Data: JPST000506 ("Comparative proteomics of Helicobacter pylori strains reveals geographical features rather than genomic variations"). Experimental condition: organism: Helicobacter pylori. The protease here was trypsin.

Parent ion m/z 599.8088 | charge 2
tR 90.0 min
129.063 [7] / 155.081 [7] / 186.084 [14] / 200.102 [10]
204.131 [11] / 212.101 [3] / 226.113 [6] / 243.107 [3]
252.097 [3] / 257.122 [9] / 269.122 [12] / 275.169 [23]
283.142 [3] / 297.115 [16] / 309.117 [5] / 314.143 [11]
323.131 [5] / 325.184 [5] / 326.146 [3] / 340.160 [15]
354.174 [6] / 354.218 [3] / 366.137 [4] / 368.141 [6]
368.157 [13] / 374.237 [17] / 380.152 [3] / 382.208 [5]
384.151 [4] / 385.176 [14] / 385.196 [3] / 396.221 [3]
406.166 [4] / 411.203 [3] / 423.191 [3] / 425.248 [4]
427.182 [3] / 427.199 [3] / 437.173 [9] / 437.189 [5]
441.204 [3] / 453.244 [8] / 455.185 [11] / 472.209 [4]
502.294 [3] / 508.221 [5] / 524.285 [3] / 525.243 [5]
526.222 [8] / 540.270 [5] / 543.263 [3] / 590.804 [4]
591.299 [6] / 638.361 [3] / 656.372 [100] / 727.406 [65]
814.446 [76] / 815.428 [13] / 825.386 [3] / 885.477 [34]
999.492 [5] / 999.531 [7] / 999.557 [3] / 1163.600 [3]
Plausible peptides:
#1 GAANASAGPGAVAGK (confidence 99%)
Mods: none
Share of listed intensity explained: 75%
Bonds covered: 10 of 14
Measured neutral mass: 1197.603 Da
Residues whose order the peaks leave open: G1-A2, G8-P9, G10-A11, G14-K15
Peak assignments:
656.372  y8
814.446  y10
727.406  y9
885.477  y11
275.169  y3
374.237  y4
297.115  b4-NH3
186.084  AN internal
385.176  b5
368.157  b5-NH3
204.131  y2
314.143  b4
455.185  b6-NH3
200.102  b3
257.122  AAN internal
453.244  PGAVAG internal
526.222  b7-NH3
155.081  GP internal
999.531  y12
129.063  b2
591.299  p-NH3 2+
325.184  PGAV internal
525.243  b7-H2O
590.804  p-H2O 2+
472.209  b6
212.101  GPG internal
396.221  PGAVA internal
502.294  y6
825.386  b11